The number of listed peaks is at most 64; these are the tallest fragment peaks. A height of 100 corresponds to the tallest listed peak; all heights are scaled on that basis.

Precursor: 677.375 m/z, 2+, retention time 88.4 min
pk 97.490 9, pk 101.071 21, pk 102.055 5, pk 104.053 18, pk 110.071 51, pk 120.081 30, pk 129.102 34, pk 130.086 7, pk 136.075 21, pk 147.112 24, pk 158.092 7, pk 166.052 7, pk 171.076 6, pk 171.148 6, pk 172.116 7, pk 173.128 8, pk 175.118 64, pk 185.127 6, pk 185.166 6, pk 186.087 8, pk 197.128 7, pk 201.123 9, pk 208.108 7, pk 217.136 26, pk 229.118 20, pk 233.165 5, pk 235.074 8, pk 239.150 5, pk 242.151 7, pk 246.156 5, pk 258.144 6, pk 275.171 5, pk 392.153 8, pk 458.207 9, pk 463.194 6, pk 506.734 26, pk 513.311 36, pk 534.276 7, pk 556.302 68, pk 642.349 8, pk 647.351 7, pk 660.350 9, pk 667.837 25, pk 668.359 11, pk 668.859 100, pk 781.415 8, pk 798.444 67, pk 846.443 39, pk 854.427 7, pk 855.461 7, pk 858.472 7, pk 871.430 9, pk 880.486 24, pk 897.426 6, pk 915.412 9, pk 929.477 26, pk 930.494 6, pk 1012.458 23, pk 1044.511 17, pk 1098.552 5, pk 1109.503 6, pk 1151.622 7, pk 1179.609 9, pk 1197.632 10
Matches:
#1 RVNILSDMHLR (0.99)
Mods: none
Intensity explained: 46%
Protein match: RNA-binding protein FXR1 (Fxr1, Q61584)
Residues: 180-190
Organism: Mus musculus
Neutral mass: 1352.735 Da
Order not fixed by the main ion series: N3-I4, L5-D7, H9-L10
Interpreted peaks: immonium M (104.053), immonium H (110.071), y1-NH3 (158.092), LS-CO internal (173.128), y1 (175.118), LS internal (201.123), b2-NH3 (239.150), y4 (556.302), prec-H2O(2+) (668.359), prec-NH3(2+) (668.859), b7-NH3 (781.415), b7 (798.444), y7-NH3 (854.427), y7 (871.430), b8 (929.477), y9 (1098.552), a10 (1151.622), b10 (1179.609), y10 (1197.632)

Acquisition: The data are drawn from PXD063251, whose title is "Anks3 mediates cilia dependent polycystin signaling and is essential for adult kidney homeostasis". The specimen is from Mus musculus. Conditions of this sample: strain: Pkd1 flox/flox; Pax8rtTA; TetOCre; material: primary kidney cell culture; extract: anti-Anks3 immunoprecipitate, 75 kDa gel band. The digestion used trypsin. The instrument was Q Exactive Plus.